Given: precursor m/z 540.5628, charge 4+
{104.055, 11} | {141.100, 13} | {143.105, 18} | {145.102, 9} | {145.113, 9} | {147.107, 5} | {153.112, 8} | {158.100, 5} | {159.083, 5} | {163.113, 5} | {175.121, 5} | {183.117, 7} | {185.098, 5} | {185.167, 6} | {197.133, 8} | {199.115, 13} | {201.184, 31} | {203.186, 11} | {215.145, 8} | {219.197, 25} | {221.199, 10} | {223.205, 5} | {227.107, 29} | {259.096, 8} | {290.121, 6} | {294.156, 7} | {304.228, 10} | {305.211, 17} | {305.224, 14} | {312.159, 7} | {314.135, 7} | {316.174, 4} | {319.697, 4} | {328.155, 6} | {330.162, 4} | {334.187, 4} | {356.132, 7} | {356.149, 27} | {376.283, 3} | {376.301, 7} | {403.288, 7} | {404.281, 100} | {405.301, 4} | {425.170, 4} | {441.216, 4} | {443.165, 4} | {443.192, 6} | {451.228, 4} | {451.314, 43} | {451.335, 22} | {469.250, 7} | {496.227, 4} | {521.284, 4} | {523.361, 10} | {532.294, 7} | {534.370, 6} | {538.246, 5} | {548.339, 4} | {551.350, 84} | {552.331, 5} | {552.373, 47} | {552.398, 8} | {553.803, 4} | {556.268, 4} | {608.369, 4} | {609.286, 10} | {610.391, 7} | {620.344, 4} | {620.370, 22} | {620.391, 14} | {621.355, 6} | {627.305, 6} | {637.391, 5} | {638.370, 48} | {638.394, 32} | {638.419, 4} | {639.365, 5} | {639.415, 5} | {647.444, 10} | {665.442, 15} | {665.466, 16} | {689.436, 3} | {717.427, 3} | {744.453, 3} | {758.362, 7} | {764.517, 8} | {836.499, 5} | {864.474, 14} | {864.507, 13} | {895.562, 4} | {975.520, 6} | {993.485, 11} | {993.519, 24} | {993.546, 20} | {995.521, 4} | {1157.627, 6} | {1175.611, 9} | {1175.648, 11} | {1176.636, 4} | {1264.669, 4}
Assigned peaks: 104.055 M immonium, 305.211 whole tag, 314.135 internal-SPE, 376.283 a1, 404.281 b1, 451.314 y1, 523.361 a2, 551.350 b2, 552.373 y2, 610.391 a3, 620.370 b3-18, 639.365 y9-18^2, 647.444 y3-18, 665.442 y3, 717.427 b4-18, 764.517 y4, 864.474 b5, 895.562 y5, 975.520 b6-18, 993.519 b6, 1175.611 b8-18, 1264.669 b9
Peptide call: [+304.2054]-VFSPEEISAMVLTK[+304.2054]
Match confidence: secure, 99%
Calculated mass: 2158.2169 Da; Precursor error: +2.4 ppm; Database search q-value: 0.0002; Precursor neutral mass: 2158.222 Da; Order not fixed by the main ion series: S3-E5, I7-A9

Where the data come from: The specimen is from Arachis hypogaea. Experimental condition: run type: fraction series; material: shell; extract: high-pH reversed-phase peptide fraction; itraq channels: mixed treatment conditions. Peptides were generated by digestion with trypsin. The instrument was TripleTOF 5600.